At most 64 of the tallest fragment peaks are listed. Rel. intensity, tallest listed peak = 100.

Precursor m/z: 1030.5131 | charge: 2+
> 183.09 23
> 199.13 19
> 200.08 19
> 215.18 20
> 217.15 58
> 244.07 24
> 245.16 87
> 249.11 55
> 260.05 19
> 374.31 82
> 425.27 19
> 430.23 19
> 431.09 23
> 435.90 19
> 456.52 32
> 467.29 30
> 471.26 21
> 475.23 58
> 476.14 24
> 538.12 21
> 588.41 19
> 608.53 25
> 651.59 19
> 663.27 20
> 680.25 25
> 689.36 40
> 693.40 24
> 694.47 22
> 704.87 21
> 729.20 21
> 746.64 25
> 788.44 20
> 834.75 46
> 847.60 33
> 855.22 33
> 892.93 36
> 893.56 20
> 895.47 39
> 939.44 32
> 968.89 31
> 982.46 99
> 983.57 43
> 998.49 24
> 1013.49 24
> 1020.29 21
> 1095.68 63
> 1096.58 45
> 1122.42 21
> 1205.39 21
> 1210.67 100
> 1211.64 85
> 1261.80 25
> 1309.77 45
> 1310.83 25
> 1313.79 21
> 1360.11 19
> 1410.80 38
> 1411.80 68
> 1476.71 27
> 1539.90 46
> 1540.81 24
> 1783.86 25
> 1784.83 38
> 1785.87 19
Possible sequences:
1. YIPFETVDISSDELLYR: 99%
Formula: C95H142N20O31
Calculated monoisotopic mass: 2059.0150 Da
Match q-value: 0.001
Neutral mass: 2059.012 Da
Order not fixed by the main ion series: Y1-I2, S11-D12, E13-R17
Assigned peaks:
m/z 693.40: y5
m/z 895.47: y7
m/z 982.46: y8
m/z 1095.68: y9
m/z 1210.67: y10
m/z 1309.77: y11
m/z 1410.80: y12
m/z 1539.90: y13
m/z 1783.86: y15
m/z 892.93: y15²⁺
m/z 374.31: b3
m/z 249.11: a2
m/z 983.57: y8 iso1
m/z 1096.58: y9 iso1
m/z 1211.64: y10 iso1
m/z 1310.83: y11 iso1
m/z 1540.81: y13 iso1

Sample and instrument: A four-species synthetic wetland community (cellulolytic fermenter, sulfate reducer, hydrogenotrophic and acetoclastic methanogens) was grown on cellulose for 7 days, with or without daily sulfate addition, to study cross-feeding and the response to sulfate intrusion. Enzyme used for proteolysis: trypsin. The instrument in this experiment was LTQ Orbitrap Elite; ions were fragmented by HCD. Expect fragment mass errors of up to 0.5 m/z.